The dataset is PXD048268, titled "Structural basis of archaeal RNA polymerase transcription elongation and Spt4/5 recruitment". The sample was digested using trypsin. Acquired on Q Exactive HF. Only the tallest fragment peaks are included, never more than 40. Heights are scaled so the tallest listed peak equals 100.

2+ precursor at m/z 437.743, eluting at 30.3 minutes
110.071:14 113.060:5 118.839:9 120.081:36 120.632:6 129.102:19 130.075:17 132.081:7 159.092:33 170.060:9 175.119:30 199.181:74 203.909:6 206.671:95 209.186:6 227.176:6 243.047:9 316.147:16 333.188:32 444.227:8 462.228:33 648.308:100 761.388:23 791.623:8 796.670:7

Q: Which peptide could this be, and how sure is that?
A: LLWEASR [almost certain, 99%]

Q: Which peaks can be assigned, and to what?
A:
159.092,imm. W
175.119,y1
199.181,a2
227.176,b2
316.147,y5-NH3++
333.188,y3
444.227,y4-H2O
462.228,y4
648.308,y5
761.388,y6

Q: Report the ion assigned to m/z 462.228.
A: The ion y4 gives the peak at m/z 462.228; it corresponds to the last 4 residues (EASR), charge 1+.